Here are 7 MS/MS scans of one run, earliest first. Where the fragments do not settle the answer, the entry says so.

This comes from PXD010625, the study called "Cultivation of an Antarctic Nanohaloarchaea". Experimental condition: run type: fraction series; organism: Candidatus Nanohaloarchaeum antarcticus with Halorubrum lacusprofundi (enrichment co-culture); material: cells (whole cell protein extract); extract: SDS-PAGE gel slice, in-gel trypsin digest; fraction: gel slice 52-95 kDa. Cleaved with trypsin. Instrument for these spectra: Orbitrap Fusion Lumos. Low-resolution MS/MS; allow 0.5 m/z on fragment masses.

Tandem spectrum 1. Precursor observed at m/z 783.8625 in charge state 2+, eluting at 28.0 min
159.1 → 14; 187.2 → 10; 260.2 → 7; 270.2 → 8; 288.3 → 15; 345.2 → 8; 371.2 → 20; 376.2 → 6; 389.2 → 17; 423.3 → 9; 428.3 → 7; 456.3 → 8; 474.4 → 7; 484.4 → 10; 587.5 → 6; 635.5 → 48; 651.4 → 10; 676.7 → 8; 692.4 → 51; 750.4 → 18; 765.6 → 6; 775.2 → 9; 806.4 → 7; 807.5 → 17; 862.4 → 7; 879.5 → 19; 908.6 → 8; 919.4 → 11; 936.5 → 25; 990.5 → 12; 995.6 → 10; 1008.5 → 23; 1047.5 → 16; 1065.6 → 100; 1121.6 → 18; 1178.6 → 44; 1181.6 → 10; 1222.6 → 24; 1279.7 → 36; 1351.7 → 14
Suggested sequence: TGETLEEDPD(+57.02)YIK
Probability correct: 20%
Other candidates: TGETLEED(+57.02)PDYIK (20%); TGETLEE(+57.02)DPDYIK (15%); TGETLE(+57.02)EDPDYIK (15%)
Positional isomers that this scan does not fully resolve.
Ions assigned (best match): 159.1: b2; 270.2: b3-H2O; 288.3: b3; 371.2: b4-H2O; 389.2: b4; 423.3: y3; 474.4: a5; 484.4: b5-H2O; 692.4: y5; 775.2: p-H2O 2+; 807.5: y6; 919.4: y7-NH3; 936.5: y7; 1047.5: y8-H2O; 1065.6: y8; 1178.6: y9; 1279.7: y10

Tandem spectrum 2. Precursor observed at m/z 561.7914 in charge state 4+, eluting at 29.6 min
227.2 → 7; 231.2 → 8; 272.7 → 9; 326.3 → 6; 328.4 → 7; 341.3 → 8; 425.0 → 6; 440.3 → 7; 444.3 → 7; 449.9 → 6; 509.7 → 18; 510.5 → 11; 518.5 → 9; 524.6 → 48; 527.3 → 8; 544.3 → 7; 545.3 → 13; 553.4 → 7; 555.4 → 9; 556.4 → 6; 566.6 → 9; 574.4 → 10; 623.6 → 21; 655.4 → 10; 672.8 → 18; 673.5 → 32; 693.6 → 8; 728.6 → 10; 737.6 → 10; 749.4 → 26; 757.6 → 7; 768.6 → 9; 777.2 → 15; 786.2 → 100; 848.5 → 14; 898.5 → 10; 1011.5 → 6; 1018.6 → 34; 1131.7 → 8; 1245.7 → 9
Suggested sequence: TEVNTQPEVNIGLVGHVDHGK at M+1
Probability correct: 99%
Ions assigned: 231.2: b2; 341.3: y3; 425.0: y8 2+; 444.3: b4; 509.7: y10 2+; 524.6: y15 3+; 527.3: b5-H2O; 545.3: b5; 555.4: y5; 566.6: y11 2+; 623.6: y12 2+; 655.4: b6-H2O; 672.8: y13 2+; 728.6: y14-H2O 2+; 737.6: y14 2+; 749.4: y7; 786.2: y15 2+; 848.5: y8; 1011.5: b19-H2O 2+; 1018.6: y10; 1131.7: y11; 1245.7: y12

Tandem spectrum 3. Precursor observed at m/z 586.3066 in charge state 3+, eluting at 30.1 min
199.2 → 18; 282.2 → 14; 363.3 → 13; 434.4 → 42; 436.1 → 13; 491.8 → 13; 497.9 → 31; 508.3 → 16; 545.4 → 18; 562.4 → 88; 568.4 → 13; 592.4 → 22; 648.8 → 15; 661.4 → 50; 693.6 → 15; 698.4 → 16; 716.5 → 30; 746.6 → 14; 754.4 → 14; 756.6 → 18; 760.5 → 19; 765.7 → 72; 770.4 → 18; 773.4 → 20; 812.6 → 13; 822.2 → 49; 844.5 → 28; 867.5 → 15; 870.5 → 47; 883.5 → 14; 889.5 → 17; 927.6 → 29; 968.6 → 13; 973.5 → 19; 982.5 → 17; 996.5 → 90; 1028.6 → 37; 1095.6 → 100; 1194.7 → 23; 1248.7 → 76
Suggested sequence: ILSGHPDFEVVQATSR at M+1
Probability correct: 99%
Ions assigned: 199.2: a2; 363.3: y3; 434.4: y4 or b8 2+; 508.3: b5; 545.4: y5-NH3; 562.4: y5; 661.4: y6; 693.6: y12 2+; 756.6: y14-H2O 2+; 760.5: y7; 765.7: y14 2+; 822.2: y15 2+; 867.5: b8; 889.5: y8; 996.5: b9; 1095.6: b10; 1194.7: b11; 1248.7: y11

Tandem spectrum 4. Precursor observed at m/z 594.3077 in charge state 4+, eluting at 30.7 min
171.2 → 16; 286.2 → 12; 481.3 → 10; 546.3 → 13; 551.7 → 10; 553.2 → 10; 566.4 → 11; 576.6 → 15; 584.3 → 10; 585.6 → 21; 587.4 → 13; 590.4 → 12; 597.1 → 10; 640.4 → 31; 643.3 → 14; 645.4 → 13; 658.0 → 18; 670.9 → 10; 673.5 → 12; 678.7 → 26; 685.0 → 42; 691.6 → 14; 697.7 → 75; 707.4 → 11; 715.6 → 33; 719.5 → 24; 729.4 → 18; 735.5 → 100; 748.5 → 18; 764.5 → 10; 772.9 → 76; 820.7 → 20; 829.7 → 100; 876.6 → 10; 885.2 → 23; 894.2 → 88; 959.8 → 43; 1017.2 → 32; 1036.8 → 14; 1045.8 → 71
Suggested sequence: AVLGDMELDDTLNKRQEINAK at M+1
Probability correct: 99%
Ions assigned: 171.2: b2; 587.4: b6; 640.4: y16 3+; 658.0: y11 2+; 678.7: y17 3+; 697.7: y18 3+; 715.6: y12 2+; 735.5: y19 3+; 772.9: y13 2+; 820.7: y14-H2O 2+; 829.7: y14 2+; 885.2: y15-H2O 2+; 894.2: y15 2+; 959.8: y16 2+; 1017.2: y17 2+; 1036.8: y18-H2O 2+; 1045.8: y18 2+

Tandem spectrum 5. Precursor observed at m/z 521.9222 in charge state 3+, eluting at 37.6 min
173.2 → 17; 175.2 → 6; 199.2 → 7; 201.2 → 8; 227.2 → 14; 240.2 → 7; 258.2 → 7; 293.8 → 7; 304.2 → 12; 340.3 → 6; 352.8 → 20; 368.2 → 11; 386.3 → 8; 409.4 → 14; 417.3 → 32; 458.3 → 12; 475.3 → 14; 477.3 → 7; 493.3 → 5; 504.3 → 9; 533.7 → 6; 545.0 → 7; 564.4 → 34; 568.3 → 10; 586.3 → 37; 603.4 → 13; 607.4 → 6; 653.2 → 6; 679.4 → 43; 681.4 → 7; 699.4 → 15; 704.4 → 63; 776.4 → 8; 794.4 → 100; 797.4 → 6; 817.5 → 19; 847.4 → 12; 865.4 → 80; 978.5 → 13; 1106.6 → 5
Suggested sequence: SIEQQLADDFIER
Probability correct: 90%
Ions assigned: 173.2: a2; 175.2: y1; 201.2: b2; 293.8: b5 2+; 304.2: y2; 340.3: y5 2+; 417.3: y3; 458.3: b4; 545.0: y9-H2O 2+; 564.4: y4; 568.3: b5-H2O; 586.3: b5; 679.4: y5; 681.4: b6-H2O; 699.4: b6; 776.4: y6-H2O; 794.4: y6; 847.4: y7-H2O; 865.4: y7; 978.5: y8; 1106.6: y9

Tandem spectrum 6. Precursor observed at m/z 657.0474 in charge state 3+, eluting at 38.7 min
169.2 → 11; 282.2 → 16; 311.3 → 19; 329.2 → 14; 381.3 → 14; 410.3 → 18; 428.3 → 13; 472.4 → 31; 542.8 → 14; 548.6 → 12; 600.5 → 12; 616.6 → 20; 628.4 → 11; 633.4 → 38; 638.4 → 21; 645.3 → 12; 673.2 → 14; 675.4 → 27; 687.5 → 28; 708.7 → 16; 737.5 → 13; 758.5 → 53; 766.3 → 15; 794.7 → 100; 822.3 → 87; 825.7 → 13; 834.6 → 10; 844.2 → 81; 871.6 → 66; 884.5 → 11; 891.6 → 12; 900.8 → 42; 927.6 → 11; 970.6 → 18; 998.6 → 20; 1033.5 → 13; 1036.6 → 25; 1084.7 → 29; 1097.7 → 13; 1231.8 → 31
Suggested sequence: APLVGDALFNVIASKPSIR at M+1
Probability correct: 99%
Ions assigned: 169.2: b2; 282.2: b3; 381.3: b4; 410.3: a5; 472.4: y4; 542.8: y10 2+; 600.5: y5; 616.6: y11 2+; 633.4: y18 3+; 673.2: y12 2+; 687.5: y6; 708.7: y13 2+; 737.5: b8; 758.5: y7; 766.3: y14 2+; 794.7: y15 2+; 844.2: y16 2+; 871.6: y8; 884.5: b9; 891.6: y17-H2O 2+; 900.8: y17 2+; 970.6: y9; 998.6: b10; 1084.7: y10; 1097.7: b11; 1231.8: y11

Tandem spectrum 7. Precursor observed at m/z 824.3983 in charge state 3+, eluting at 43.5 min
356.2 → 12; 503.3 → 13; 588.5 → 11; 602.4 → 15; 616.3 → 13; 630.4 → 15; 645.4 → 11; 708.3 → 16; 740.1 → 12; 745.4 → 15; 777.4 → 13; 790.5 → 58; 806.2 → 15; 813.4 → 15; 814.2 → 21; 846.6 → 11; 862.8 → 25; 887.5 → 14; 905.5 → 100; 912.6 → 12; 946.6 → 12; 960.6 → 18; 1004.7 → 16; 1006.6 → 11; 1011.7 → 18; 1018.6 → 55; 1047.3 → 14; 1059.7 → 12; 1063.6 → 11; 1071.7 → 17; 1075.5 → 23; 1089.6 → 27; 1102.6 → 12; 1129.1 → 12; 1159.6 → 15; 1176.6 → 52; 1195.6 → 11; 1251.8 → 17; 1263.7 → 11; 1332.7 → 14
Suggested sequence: EYPEEFIETGVSAIDGMNTLVR at M+1
Probability correct: 90%
Ions assigned: 602.4: y5; 777.4: b6-H2O; 790.5: y7; 887.5: y8-H2O; 905.5: y8; 1018.6: y9; 1071.7: y10-H2O; 1089.6: y10; 1159.6: y11-NH3; 1176.6: y11; 1195.6: b10; 1332.7: y13